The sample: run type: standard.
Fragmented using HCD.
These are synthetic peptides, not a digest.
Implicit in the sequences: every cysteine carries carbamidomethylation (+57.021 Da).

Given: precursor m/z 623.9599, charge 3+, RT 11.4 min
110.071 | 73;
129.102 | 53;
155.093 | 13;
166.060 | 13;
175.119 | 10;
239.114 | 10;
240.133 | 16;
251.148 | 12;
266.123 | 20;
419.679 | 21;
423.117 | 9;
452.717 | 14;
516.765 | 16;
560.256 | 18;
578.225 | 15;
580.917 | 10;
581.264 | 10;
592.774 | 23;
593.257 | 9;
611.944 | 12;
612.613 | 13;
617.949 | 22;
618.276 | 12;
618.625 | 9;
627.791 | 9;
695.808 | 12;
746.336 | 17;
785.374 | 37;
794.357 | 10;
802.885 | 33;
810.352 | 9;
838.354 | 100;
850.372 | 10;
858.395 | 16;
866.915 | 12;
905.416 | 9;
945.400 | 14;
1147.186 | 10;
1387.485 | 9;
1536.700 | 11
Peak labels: y1 +R 175.12; y4 +ECN 578.23; y6 +PY 838.35; y6++ 419.68; y11++ 695.81; y12++ +T 746.34; y13++ +I 802.89; y14++ +Q 866.92; b2 +HQ 266.12; b8++ 452.72; b9++ +K 516.77; y13-NH3++ 794.36; y14-NH3++ 858.40; parent-H2O+++ 617.95; parent-NH3+++ 618.28; int TH 239.11; imm. H 110.07
Top hit: HQITHTGEKPYECNR [0.99]
Formula: C78H120N26O26S
Theoretical neutral mass: 1868.8588 Da
Matched intensity: 55%
Bond coverage: 8 of 14
Residues the ladder does not order: H5-E8, P10-Y11, E12-N14